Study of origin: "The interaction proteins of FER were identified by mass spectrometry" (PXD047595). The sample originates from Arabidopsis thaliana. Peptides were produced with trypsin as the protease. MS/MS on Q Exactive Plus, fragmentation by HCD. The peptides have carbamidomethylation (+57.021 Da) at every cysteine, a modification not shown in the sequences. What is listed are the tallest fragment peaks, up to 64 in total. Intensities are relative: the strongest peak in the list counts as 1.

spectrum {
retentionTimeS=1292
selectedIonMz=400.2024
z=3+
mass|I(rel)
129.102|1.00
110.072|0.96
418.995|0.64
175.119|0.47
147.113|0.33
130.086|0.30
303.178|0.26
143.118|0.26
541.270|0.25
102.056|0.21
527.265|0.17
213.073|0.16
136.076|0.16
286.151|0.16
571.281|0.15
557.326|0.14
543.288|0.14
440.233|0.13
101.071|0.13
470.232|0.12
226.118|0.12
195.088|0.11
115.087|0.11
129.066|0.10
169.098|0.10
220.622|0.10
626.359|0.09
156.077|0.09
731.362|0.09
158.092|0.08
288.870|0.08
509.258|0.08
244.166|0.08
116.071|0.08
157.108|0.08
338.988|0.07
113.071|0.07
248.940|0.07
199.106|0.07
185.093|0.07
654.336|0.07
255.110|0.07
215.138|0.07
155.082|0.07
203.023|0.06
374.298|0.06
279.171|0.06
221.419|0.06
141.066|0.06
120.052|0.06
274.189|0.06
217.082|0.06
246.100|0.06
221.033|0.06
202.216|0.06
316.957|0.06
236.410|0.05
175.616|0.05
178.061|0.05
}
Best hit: GIRDETSHQR [0.98]
Mods: none
Elemental formula: C47H79N19O18
Theoretical neutral mass: 1197.5850 Da
Precursor mass error: +0.3 ppm
Matched intensity: 37%
Neutral mass: 1197.585 Da
Order not fixed by the main ion series: G1-E5
Peak annotations: 175.119 = y(1)+ | 303.178 = y(2)+ | 440.233 = y(3)+ | 220.622 = y(3)++ | 527.265 = y(4)+ | 571.281 = b(5)+ | 286.151 = b(5)++ | 157.108 = y(1)-H2O+ | 158.092 = y(1)-NH3+ | 509.258 = y(4)-H2O+ | 143.118 = a(2)+ | 543.288 = a(5)+ | 101.071 = immonium Q | 102.056 = immonium E | 110.072 = immonium H